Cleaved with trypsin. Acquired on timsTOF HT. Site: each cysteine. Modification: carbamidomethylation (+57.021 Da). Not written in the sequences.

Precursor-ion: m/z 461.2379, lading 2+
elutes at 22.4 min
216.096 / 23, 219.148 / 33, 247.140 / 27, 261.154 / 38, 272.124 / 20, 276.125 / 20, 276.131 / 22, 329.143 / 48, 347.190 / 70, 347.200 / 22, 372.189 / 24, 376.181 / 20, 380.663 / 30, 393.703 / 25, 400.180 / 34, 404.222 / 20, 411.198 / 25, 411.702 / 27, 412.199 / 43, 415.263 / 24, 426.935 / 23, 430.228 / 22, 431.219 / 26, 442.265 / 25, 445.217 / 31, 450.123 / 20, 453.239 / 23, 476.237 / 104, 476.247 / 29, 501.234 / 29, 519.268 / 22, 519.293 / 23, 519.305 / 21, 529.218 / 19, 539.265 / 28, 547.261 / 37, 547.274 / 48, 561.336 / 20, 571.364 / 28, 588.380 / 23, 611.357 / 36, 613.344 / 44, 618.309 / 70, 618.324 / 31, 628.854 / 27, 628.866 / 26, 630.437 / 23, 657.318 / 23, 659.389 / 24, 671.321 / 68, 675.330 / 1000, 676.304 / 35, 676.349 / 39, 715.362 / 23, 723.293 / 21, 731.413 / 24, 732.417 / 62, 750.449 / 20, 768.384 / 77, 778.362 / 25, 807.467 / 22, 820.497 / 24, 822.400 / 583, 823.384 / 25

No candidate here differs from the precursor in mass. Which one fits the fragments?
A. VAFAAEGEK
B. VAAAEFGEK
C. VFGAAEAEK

Choice C (VFGAAEAEK). Count the b and y ions that match: 3 for A, 3 for B and 8 for C.

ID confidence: 99%
Assigned peaks:
219.148,a2
247.140,b2
272.124,internal-AAE
329.143,internal-GAAE
347.190,y3
411.702,y8 2+
476.237,y4
547.274,y5
618.309,y6
657.318,y7-H2O
675.330,y7
822.400,y8